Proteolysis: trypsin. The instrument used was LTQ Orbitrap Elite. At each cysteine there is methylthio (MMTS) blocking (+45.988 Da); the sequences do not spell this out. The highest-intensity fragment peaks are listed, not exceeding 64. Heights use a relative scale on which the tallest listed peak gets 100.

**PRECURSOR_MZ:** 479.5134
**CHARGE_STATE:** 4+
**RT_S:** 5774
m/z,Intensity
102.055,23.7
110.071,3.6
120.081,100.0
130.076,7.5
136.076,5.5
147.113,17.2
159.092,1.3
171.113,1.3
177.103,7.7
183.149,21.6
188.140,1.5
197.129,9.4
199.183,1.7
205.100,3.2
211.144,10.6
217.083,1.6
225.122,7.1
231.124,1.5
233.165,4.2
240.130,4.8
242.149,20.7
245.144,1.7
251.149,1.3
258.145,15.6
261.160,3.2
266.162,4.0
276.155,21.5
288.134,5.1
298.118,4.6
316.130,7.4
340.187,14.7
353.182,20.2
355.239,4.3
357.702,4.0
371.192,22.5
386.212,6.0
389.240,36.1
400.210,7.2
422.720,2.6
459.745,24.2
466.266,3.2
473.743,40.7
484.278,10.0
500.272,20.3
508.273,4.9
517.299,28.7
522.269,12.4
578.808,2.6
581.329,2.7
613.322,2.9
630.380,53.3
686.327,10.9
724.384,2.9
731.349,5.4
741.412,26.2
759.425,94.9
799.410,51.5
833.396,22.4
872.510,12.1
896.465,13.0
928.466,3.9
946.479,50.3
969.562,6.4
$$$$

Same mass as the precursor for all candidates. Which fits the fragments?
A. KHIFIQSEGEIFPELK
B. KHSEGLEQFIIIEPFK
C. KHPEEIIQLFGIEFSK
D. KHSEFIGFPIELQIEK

D = KHSEFIGFPIELQIEK.

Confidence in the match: 0.99
Fragment matches: y1 147.113 | y2 276.155 | y3 389.240 | y4 517.299 | y5 630.380 | y6 759.425 | y7 872.510 | y8 969.562 | b2 266.162 | b3++ 177.103 | b7 799.410 | b7++ 400.210 | b8 946.479 | b8++ 473.743 | b9++ 522.269 | b10++ 578.808 | b10+++ 386.212 | y2-H2O 258.145 | y4-NH3 500.272 | y6-H2O 741.412 | b6-H2O 724.384 | b8-H2O 928.466 | internal IG 171.113 | internal PI-CO 183.149 | internal PI 211.144 | internal SE 217.083 | internal FI-CO 233.165 | internal LQ 242.149 | internal FI 261.160 | internal PIE 340.187 | internal ELQ-H2O 353.182 | internal ELQ 371.192 | internal IELQ 484.278 | internal PIELQ 581.329 | immonium E 102.055 | immonium H 110.071 | immonium F 120.081